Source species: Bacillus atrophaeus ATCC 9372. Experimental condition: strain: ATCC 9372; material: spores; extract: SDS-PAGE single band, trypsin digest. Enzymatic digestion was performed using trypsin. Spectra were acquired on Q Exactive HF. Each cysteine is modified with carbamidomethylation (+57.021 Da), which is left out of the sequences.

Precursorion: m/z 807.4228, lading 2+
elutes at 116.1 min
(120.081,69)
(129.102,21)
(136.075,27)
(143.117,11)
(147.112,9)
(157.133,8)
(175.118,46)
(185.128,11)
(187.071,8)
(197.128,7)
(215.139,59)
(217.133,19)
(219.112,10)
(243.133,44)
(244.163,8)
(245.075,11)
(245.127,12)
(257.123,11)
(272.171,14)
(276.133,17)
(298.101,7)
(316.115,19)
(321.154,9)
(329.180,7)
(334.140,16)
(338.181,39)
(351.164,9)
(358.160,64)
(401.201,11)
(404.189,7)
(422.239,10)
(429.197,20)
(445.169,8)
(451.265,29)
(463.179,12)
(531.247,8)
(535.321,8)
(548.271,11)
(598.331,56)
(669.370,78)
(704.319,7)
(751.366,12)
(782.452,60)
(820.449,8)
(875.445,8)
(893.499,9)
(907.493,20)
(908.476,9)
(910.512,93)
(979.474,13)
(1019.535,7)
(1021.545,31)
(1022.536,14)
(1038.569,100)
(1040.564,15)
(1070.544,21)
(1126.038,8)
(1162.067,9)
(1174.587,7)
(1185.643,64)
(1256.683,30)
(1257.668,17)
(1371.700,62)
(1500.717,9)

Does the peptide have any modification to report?
Negative.

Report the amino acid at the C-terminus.
That is arginine (R).

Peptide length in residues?
Length: 13 residues.

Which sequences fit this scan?
1) IEDAFQQLAFLYR 0.99

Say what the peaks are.
120.08  F immonium
136.08  Y immonium
157.13  internal LA-CO
175.12  y1
185.13  internal LA
187.07  internal DA
215.14  a2
219.11  internal AF
243.13  b2
245.08  internal ED
257.12  internal QQ
276.13  internal FQ
298.10  internal EDA-H2O
316.12  internal EDA
321.15  y2-NH3
334.14  internal DAF
338.18  y2
358.16  b3
401.20  a4
404.19  internal FQQ
429.20  b4
451.27  y3
463.18  internal EDAF
598.33  y4
669.37  y5
704.32  b6
782.45  y6
910.51  y7
1021.55  y8-NH3
1038.57  y8
1185.64  y9
1256.68  y10
1371.70  y11

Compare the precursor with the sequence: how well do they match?
A theoretical m/z of 807.4197 puts the error at +3.8 ppm.

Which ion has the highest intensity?
m/z 1038.569 = y8; the last 8 residues (QQLAFLYR), charge 1+.

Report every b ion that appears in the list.
b2, b3, b4 and b6.